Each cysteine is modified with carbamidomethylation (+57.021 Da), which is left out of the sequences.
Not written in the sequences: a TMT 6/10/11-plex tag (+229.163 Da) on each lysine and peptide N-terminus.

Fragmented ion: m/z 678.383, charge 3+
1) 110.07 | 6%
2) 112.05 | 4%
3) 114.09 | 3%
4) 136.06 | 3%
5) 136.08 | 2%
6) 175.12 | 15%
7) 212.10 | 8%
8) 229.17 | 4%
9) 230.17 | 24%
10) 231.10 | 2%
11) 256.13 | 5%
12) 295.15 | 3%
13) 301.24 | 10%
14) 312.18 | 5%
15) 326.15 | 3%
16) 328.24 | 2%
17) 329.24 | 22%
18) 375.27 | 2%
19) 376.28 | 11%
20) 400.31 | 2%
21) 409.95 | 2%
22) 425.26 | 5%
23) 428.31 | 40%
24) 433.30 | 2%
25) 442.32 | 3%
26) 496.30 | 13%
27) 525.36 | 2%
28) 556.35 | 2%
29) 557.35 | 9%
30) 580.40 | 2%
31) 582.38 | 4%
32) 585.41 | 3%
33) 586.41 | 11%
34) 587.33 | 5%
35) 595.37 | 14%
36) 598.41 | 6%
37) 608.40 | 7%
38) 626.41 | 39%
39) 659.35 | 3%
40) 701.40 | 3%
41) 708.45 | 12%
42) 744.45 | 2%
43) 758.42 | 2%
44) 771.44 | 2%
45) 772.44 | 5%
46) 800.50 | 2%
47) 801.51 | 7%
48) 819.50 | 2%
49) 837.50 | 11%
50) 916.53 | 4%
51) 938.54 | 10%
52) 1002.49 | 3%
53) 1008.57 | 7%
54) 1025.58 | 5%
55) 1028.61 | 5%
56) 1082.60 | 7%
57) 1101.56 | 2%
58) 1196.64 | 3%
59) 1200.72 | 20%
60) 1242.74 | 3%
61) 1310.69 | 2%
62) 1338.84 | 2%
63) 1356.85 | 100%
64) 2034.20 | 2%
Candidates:
* VVPTPNNGSTELVALHR [almost certain]
PTMs: only the fixed ones; Molecular formula: C86[13C]4H150N25[15N]O27; Monoisotopic mass: 2032.1268 Da; Backbone bonds with an ion: 16 of 16; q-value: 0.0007; Protein's organism: Homo sapiens; Neutral mass: 2032.127 Da
Annotated peaks: Imm-H = 110.07, y1 = 175.12, internal PN = 212.10, whole tag = 230.17, internal TE = 231.10, y2-NH3 = 295.15, a1 = 301.24, y2 = 312.18, internal PNN = 326.15, b1 = 329.24, a2 = 400.31, y3 = 425.26, b2 = 428.31, y4 = 496.30, b3 = 525.36, y5 = 595.37, a4 = 598.41, b4-H2O = 608.40, b4 = 626.41, y6 = 708.45, b6-H2O = 819.50, b6 = 837.50, y8 = 938.54, b8 = 1008.57, y9 = 1025.58, y10 = 1082.60, b10 = 1196.64, y12 = 1310.69

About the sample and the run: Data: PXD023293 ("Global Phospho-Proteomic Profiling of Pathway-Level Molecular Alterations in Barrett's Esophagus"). The analysed material came from Homo sapiens. Sample conditions: material: esophageal biopsy; multiplexed: Barrett's esophagus, paired adjacent normal and non-Barrett's control biopsies. Proteins were digested with trypsin. Analysis was carried out on Q Exactive HF-X. Fragment peaks have been charge-reduced to 1+ wherever their charge could be determined.